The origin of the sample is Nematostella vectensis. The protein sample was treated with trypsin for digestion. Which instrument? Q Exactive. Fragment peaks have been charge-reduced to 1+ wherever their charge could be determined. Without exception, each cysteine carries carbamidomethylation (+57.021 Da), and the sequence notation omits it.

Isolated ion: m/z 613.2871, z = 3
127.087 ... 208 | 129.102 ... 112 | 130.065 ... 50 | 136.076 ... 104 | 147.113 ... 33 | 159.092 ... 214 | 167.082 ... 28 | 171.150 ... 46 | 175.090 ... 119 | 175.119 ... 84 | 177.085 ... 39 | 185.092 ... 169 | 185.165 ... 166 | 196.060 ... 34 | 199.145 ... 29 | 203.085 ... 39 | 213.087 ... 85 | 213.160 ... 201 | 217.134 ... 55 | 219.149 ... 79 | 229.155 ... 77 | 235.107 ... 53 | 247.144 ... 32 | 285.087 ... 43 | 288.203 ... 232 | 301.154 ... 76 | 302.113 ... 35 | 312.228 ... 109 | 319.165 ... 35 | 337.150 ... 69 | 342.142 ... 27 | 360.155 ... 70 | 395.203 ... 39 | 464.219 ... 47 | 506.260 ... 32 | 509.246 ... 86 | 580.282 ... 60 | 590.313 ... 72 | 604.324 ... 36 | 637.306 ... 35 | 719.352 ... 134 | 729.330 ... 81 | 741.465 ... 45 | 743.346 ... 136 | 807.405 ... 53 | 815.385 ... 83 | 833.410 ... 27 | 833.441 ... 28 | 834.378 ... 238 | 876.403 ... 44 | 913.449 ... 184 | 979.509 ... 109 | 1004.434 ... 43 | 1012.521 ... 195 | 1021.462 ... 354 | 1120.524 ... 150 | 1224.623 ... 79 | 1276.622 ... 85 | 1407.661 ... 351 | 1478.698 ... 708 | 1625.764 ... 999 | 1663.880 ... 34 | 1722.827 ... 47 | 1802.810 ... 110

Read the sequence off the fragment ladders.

The precursor sits at m/z 613.2871 with charge 3+, so the neutral mass is 1836.839 Da.

y ladder, read from the C-terminal end, beginning with water plus a proton (19.018):
y1 175.119: +156.101 = R
y3 395.203: +220.084 = a mass that would fit G + Y
y4 509.246: +114.043 = N
y6 729.330: +220.084 = a mass that would fit G + Y
y7 876.403: +147.073 = F
y9 1120.524: +244.121 = a mass that would fit F + P, or L/I + M
y10 1276.622: +156.098 = R
y11 1407.661: +131.039 = M
y12 1478.698: +71.037 = A
y13 1625.764: +147.066 = F
y14 1722.827: +97.063 = P
Gap from the last y ion to MH+: 115.02 = D

b-ion series, N-terminus onward, starting at 1.007 (a proton):
b2 213.087: +212.080 = a mass that would fit D + P
b3 360.155: +147.068 = F
b? 815.385: +455.230 = an unassigned stretch

b 815.385 plus y 1120.524 differs from the neutral mass plus two protons by 97.05 = P
b 815.385 plus y 876.403 differs from the neutral mass plus two protons by 147.07 = F

Sequence with mass gaps: DPFAMRPFF(220.084 Da)N(220.084 Da)R.

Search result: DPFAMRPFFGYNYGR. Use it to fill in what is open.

220.084 Da is GY, whose residues add up to 220.085.
220.084 Da is YG, whose residues add up to 220.085.
Total: 1836.841 Da calculated, 1836.839 Da from the precursor.

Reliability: 99%
Fragment annotation: y1 = 175.119, y3 = 395.203, y4 = 509.246, y6 = 729.330, y7 = 876.403, y9 = 1120.524, y10 = 1276.622, y11 = 1407.661, y12 = 1478.698, y13 = 1625.764, y14 = 1722.827, b2 = 213.087, b3 = 360.155, b7 = 815.385, b3-H2O = 342.142, a2 = 185.092, internal AM-CO = 175.090, internal AM = 203.085, imm. Y = 136.076